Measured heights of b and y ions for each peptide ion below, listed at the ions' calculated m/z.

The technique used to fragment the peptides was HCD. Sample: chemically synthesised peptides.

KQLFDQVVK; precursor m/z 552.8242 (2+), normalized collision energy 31
1) '848.488': 999 y7
2) '976.546': 607 y8
3) '147.113': 405 y1
4) '735.404': 392 y6
5) '859.467': 354 b7
6) '246.181': 341 y2
7) '958.536': 291 b8
8) '473.308': 253 y4
9) '760.399': 228 b6
10) '479.771': 202 b8^2
11) '632.340': 190 b5
12) '588.335': 152 y5
13) '370.245': 139 b3
14) '257.161': 114 b2
15) '345.250': 76 y3
16) '380.703': 51 b6^2
17) '488.777': 51 y8^2
18) '368.205': 38 y6^2
19) '430.237': 38 b7^2
20) '517.313': 25 b4

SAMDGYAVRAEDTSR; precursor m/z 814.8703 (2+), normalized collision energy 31
1) '612.802': 999 y11^2
2) '363.199': 440 y3
3) '1266.542': 250 b12
4) '175.119': 80 y1
5) '478.226': 60 y4
6) '678.305': 50 y6
7) '159.076': 30 b2
8) '670.315': 30 y12^2
9) '1151.515': 30 b11
10) '502.760': 20 y9^2
11) '735.836': 20 y13^2
12) '951.435': 20 b9
13) '1454.622': 20 b14
14) '262.151': 10 y2
15) '405.144': 10 b4

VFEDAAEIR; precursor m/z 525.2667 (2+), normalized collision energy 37
1) '175.119': 999 y1
2) '803.389': 851 y7
3) '247.144': 703 b2
4) '674.347': 481 y6
5) '559.320': 462 y5
6) '288.203': 407 y2
7) '950.458': 259 y8
8) '488.283': 148 y4